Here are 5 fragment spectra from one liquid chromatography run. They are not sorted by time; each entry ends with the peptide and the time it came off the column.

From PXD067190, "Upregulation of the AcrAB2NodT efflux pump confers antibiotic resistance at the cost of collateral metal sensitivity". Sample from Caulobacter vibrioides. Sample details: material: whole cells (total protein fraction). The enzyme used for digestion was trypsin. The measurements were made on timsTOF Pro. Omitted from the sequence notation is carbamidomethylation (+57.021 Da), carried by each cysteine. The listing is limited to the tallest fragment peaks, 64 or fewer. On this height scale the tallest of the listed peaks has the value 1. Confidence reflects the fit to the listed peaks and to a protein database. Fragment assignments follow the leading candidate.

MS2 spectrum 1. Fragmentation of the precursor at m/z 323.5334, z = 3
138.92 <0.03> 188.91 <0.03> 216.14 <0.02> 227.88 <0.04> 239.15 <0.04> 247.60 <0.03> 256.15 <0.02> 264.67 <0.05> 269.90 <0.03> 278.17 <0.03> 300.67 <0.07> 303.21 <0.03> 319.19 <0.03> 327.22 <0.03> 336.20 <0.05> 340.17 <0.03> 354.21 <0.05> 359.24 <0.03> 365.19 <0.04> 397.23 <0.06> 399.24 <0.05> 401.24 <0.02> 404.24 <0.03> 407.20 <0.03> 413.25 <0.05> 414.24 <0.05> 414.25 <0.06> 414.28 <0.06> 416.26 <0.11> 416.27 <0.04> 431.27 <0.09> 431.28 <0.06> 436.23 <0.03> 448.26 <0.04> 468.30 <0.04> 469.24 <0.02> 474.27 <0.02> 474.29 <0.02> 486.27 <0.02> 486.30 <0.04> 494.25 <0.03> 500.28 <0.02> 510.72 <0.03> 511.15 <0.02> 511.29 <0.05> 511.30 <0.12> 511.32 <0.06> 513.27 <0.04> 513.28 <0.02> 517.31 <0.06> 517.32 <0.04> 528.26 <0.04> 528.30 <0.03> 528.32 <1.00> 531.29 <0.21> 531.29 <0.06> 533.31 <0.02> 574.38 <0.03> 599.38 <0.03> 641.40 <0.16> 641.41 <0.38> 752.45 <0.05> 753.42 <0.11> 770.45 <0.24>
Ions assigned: 528.32 is y4, 641.41 is y5, 770.45 is y6, 511.30 is y4-NH3, 753.42 is y6-NH3, 431.28 is y3, 414.25 is y3-NH3, 264.67 is y4++, 752.45 is y6-H2O, 303.21 is y2, 256.15 is y4-NH3++, 216.14 is y3++
Peptide call: VVELPQKR (prob. 0.99)
Eluted at 8.1 min

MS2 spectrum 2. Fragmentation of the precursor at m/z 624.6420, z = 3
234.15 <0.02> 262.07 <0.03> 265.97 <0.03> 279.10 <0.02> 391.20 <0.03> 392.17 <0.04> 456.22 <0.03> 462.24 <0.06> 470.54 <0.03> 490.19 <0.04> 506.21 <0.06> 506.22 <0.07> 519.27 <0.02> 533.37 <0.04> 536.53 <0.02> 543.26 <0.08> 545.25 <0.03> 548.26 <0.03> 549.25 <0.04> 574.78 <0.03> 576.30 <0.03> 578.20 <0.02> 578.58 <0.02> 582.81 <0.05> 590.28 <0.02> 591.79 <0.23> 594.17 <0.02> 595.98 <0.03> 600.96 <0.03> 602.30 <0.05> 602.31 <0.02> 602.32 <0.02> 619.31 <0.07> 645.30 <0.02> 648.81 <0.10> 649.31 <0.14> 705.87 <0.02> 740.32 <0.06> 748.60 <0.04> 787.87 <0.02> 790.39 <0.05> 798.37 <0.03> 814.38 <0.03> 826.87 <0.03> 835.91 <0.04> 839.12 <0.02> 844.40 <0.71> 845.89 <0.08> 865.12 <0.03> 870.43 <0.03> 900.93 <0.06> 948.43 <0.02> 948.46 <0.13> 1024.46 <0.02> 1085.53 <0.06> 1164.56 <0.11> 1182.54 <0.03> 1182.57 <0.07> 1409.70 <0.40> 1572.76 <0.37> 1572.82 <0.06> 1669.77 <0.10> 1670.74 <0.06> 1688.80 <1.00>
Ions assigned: 844.40 is y16++, 1409.70 is y14, 1572.76 is y15, 591.79 is y12++, 649.31 is y13++ iso1, 948.46 is y10, 1164.56 is y12-H2O, 648.81 is y13++, 1669.77 is y16-H2O, 543.26 is y11++, 506.22 is int. DYLN, 1182.57 is y12, 1670.74 is y16-NH3, 900.93 is y17++, 1085.53 is y11, 790.39 is y8, 576.30 is b5, 279.10 is int. DY, 602.31 is y6
Peptide call: AIDYLNPHGTSTPVGDSK (prob. 0.99)
Eluted at 15.0 min

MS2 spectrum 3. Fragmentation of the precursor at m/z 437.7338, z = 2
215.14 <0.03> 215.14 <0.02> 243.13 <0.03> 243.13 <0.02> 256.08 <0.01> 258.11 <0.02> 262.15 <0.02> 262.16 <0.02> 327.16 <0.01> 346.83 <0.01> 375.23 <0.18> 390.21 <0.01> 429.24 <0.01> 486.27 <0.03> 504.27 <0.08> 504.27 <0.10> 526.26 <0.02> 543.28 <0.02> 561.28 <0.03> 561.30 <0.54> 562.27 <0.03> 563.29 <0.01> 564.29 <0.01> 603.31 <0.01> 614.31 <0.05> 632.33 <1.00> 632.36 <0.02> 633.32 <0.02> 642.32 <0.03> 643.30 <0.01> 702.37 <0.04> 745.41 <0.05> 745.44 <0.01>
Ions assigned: 632.33 is y6, 561.30 is y5, 375.23 is y3, 504.27 is y4, 745.41 is y7, 486.27 is y4-H2O, 215.14 is a2, 543.28 is y5-H2O, 258.11 is int. AGE, 243.13 is b2, 262.15 is y2
Peptide call: ELAGELSR (prob. 0.99)
Eluted at 10.8 min

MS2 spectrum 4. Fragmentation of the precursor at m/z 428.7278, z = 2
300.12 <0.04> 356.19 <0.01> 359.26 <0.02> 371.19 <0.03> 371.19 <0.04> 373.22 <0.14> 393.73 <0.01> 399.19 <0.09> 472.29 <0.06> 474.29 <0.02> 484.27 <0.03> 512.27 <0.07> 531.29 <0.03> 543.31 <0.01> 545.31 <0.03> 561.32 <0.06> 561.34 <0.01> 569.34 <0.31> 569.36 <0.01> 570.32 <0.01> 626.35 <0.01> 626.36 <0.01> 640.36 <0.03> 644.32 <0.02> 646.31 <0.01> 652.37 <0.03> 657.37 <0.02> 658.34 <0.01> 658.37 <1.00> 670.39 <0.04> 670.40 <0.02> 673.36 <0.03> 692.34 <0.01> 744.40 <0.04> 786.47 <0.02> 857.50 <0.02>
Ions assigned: 569.34 is y5, 373.22 is y3, 472.29 is y4, 670.39 is y6, 652.37 is y6-H2O, 356.19 is y3-NH3
Peptide call: GETPVPTR (prob. 0.99)
Eluted at 7.6 min

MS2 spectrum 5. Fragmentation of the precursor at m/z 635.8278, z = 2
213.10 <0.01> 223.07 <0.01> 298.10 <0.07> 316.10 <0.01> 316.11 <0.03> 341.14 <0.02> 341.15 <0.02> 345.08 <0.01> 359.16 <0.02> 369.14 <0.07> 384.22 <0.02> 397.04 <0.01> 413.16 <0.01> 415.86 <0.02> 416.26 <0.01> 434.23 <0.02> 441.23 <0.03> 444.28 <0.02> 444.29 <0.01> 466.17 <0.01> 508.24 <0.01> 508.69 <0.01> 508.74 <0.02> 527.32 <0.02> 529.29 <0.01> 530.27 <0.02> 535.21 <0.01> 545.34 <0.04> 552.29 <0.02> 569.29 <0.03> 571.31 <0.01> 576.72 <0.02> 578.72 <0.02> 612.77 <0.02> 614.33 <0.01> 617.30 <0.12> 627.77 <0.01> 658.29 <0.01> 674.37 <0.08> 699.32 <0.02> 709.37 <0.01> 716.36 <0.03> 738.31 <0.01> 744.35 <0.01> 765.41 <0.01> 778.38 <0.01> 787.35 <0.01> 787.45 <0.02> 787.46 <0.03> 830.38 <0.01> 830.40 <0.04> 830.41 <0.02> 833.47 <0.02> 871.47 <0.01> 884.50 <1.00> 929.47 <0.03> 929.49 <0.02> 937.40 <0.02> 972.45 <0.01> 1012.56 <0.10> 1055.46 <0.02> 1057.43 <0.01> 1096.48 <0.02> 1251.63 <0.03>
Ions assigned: 884.50 is y8, 1012.56 is y10, 674.37 is y6, 369.14 is b4-H2O, 298.10 is b3-H2O, 545.34 is y5, 316.11 is b3, 787.46 is y7, 441.23 is int. PLET, 444.28 is y4, 434.23 is y8-NH3++, 527.32 is y5-H2O, 571.31 is y11++
Peptide call: EEGAPLETPVTK (prob. 0.99)
Probably mixed in: TLEVNVSGPGSGR (2+, m/z 636.83): 530.27 is y6, 716.36 is y8, 830.41 is y9, 929.47 is y10
Eluted at 14.1 min